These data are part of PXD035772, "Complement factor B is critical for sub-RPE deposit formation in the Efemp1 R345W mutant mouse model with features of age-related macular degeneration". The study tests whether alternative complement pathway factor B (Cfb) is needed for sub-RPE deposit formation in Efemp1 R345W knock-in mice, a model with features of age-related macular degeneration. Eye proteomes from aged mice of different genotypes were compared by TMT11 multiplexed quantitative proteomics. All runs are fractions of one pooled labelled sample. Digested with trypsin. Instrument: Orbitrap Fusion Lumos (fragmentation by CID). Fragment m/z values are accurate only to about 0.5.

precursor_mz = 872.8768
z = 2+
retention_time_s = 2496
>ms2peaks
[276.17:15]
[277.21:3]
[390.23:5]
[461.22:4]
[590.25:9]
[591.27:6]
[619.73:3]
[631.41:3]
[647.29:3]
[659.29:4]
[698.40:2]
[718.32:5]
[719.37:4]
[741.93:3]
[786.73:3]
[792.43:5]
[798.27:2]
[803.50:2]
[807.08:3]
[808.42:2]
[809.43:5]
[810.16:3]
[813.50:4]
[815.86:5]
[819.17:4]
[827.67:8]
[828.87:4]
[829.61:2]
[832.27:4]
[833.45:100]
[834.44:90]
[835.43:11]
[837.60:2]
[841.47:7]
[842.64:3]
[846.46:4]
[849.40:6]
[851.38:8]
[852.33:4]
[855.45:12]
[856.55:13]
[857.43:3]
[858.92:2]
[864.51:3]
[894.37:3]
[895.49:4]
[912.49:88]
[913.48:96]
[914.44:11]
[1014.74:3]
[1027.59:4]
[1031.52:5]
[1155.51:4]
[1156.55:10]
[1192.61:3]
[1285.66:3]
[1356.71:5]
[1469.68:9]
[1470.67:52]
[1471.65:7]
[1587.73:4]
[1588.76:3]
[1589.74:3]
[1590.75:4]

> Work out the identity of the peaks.
- y2, 276.17
- y7, 912.49
- y8, 1027.59
- y10, 1155.51
- b1, 390.23
- b2, 461.22
- b3, 590.25
- b4, 647.29
- b5, 718.32
- b6, 833.45
- b8, 1031.52
- b11, 1469.68
- y6-NH3, 798.27
- y7-H2O, 894.37
- y7-NH3, 895.49

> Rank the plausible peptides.
(+229.16)-C(+57.02)AEGADPTC(+57.02)YDTR
Estimated probability: 99%
Also possible: none found

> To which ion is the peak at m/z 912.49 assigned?
mz=912.49; ion=y7; description=the last 7 residues (PTCYDTR), charge 1+

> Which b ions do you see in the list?
b1, b2, b3, b4, b5, b6, b8 and b11.

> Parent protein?
Vitamin D-binding protein (Gc, P21614), residues 75 to 87.